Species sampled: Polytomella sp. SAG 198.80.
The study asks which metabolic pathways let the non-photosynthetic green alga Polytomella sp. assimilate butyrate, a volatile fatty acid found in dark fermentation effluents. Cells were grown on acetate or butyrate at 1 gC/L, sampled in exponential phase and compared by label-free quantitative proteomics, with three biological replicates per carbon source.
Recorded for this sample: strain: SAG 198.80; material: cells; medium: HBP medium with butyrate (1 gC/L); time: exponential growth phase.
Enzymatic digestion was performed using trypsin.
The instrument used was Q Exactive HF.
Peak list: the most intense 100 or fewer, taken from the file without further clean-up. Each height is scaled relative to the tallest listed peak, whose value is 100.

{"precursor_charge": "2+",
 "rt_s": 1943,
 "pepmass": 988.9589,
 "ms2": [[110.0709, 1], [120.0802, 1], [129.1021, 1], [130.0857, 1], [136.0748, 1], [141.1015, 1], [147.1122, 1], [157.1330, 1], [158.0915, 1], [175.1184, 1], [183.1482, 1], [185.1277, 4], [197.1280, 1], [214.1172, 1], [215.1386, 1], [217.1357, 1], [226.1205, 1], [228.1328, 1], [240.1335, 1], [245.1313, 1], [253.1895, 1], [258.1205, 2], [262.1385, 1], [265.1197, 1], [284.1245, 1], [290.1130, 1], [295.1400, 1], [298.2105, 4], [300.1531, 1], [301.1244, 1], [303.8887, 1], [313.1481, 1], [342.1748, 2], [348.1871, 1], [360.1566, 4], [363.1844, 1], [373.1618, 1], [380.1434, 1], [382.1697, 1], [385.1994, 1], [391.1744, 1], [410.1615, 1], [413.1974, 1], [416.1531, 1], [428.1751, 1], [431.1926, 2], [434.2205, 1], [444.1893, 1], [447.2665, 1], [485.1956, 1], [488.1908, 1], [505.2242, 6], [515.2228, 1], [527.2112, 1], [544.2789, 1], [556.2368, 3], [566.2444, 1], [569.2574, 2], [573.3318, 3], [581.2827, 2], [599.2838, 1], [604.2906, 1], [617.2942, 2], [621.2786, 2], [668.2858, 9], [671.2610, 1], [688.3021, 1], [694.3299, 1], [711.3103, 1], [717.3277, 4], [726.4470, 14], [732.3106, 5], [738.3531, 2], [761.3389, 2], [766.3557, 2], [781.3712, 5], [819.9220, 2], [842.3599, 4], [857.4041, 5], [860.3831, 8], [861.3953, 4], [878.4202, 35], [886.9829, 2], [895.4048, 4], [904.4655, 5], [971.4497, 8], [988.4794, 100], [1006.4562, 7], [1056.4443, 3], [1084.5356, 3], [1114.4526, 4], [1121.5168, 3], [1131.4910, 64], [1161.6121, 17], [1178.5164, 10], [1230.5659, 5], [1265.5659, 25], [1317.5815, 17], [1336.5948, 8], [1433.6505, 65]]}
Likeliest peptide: LAIMDPASGDQPLYNEDK, highly likely
Elemental formula: C85H133N21O31S
Theoretical neutral mass: 1975.9197 Da
Cleavages seen: 14 of 17
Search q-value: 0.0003
Protein: Glutamine amidotransferase type-2 domain-containing protein (PPAR00522_LOCUS8128, A0A7S0UXR1)
Position in protein: 51-68
Precursor neutral mass: 1975.903 Da
Annotation:
ion	m/z
y1	147.1122
y2	262.1385
y4	505.2242
y5	668.2858
y6	781.3712
y7	878.4202
y9	1121.5168
y10	1178.5164
y11	1265.5659
y12	1336.5948
y13	1433.6505
y13++	717.3277
b2	185.1277
b3	298.2105
b5	544.2789
b10	971.4497
y1-H2O	129.1021
y1-NH3	130.0857
y4-NH3	488.1908
a2	157.1330
int IM-CO	217.1357
int IM	245.1313
int DPA	284.1245
int PASG	313.1481
int IMD	360.1566
int PASGD	428.1751
int AIMD	431.1926
int PASGDQ	556.2368
int PLYNE	617.2942
imm(Y)	136.0748